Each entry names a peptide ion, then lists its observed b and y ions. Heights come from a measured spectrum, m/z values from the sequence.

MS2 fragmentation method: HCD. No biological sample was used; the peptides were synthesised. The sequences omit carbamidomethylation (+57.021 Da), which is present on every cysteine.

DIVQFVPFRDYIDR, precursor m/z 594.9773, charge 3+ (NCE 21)
(175.1190;2) (y1)
(229.1183;47) (b2)
(328.1867;17) (b3)
(456.2453;5) (b4)
(541.2749;31) (y8++)
(590.8091;21) (y9++)
(603.3137;5) (b5)
(664.3433;76) (y10++)
(702.3821;3) (b6)
(728.3726;100) (y11++)
(777.9068;93) (y12++)

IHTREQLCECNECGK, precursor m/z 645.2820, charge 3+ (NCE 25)
(147.1128;3) (y1)
(204.1343;4) (y2)
(251.1503;24) (b2)
(352.1979;1) (b3)
(364.1649;7) (y3)
(383.2037;9) (b6++)
(439.7458;11) (b7++)
(493.2075;3) (y4)
(519.7611;11) (b8++)
(528.6808;5) (y8++)
(584.2824;7) (b9++)
(585.2228;2) (y9++)
(607.2504;5) (y5)
(664.2977;3) (b10++)
(721.3192;3) (b11++)
(765.4002;5) (b6)
(767.2811;11) (y6)
(785.8405;7) (b12++)
(791.8240;4) (y12++)
(842.3478;100) (y13++)
(865.8558;2) (b13++)
(878.4843;4) (b7)
(894.3665;3) (b14++)
(896.3237;12) (y7)
(910.8773;17) (y14++)
(1056.3544;12) (y8)
(1167.5575;1) (b9)
(1169.4384;3) (y9)

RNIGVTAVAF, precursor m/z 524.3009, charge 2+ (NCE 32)
(166.0863;78) (y1)
(237.1234;42) (y2)
(321.1901;6) (b6++)
(356.7086;6) (b7++)
(441.2568;3) (b4)
(540.3253;10) (b5)
(641.3729;17) (b6)
(712.4100;100) (b7)
(811.4785;69) (b8)
(882.5156;21) (b9)

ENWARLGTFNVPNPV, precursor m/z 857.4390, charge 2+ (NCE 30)
(215.1390;100) (y2)
(244.0928;2) (b2)
(329.1819;5) (y3)
(426.2347;40) (y4)
(525.3031;3) (y5)
(595.2911;4) (b10++)
(644.8253;5) (b11++)
(657.3104;4) (b5)
(770.3944;2) (b6)
(827.4158;2) (b7)
(928.4636;2) (b8)
(1075.5320;4) (b9)
(1189.5748;14) (b10)
(1213.6688;1) (y11)
(1284.7059;1) (y12)
(1288.6433;49) (b11)
(1499.7390;18) (b13)

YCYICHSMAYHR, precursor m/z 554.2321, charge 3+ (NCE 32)
(175.1190;34) (y1)
(312.1779;13) (y2)
(324.1013;74) (b2)
(451.2085;47) (y7++)
(475.2412;18) (y3)
(487.1646;9) (b3)
(531.2238;88) (y8++)
(546.2783;33) (y4)
(587.7659;42) (y9++)
(600.2487;2) (b4)
(669.2975;100) (y10++)
(677.3188;32) (y5)
(749.3129;79) (y11++)
(764.3508;97) (y6)
(901.4097;65) (y7)
(1061.4404;48) (y8)
(1174.5244;6) (y9)
(1186.4479;3) (b9)

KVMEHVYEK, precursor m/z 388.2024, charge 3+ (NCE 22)
(147.1128;16) (y1)
(269.6472;4) (y4++)
(276.1554;4) (y2)
(313.1600;18) (b5++)
(338.1767;9) (y5++)
(362.6942;8) (b6++)
(402.6980;4) (y6++)
(439.2187;32) (y3)
(444.2258;5) (b7++)
(468.2182;46) (y7++)
(488.2537;6) (b4)
(508.7471;15) (b8++)
(517.7524;100) (y8++)
(538.2871;29) (y4)
(625.3126;14) (b5)
(675.3461;9) (y5)
(724.3810;5) (b6)
(804.3887;13) (y6)
(935.4291;4) (y7)

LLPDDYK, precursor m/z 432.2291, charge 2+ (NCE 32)
(147.1128;16) (y1)
(227.1754;23) (b2)
(310.1761;78) (y2)
(319.1450;39) (y5++)
(425.2031;25) (y3)
(540.2300;20) (y4)
(637.2828;100) (y5)
(750.3668;3) (y6)

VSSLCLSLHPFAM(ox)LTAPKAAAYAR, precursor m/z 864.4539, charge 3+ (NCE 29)
(175.1190;16) (y1)
(187.1077;16) (b2)
(274.1397;7) (b3)
(387.2238;7) (b4)
(424.2429;50) (y8++)
(459.7614;11) (y9++)
(480.2565;7) (y4)
(510.2853;5) (y10++)
(547.2545;7) (b5)
(551.2936;14) (y5)
(622.3307;23) (y6)
(660.3385;9) (b6)
(675.8635;7) (y13++)
(730.3572;14) (b13++)
(749.3978;7) (y14++)
(750.4257;12) (y7)
(797.9241;80) (y15++)
(847.4785;100) (y8)
(860.4546;7) (b8)
(866.4536;48) (y16++)
(918.5156;32) (y9)
(922.9956;12) (y17++)
(966.5117;46) (y18++)
(997.5135;20) (b9)
(1019.5632;30) (y10)
(1023.0536;27) (y19++)
(1103.0690;34) (y20++)
(1132.6473;7) (y11)
(1203.1271;11) (y22++)
(1246.6431;5) (y23++)
(1594.8411;16) (y15)

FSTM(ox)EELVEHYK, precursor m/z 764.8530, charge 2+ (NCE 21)
(147.1128;8) (y1)
(235.1077;8) (b2)
(310.1761;22) (y2)
(336.1554;2) (b3)
(447.2350;25) (y3)
(483.1908;8) (b4)
(576.2776;44) (y4)
(597.2790;15) (y9++)
(610.2686;3) (b10++)
(612.2334;8) (b5)
(647.8029;100) (y10++)
(675.3461;25) (y5)
(691.3188;36) (y11++)
(741.2760;10) (b6)
(788.4301;20) (y6)
(854.3600;9) (b7)
(917.4727;21) (y7)
(953.4285;12) (b8)
(1046.5153;21) (y8)
(1082.4711;8) (b9)
(1193.5507;12) (y9)
(1219.5299;12) (b10)
(1294.5984;6) (y10)
(1382.5933;10) (b11)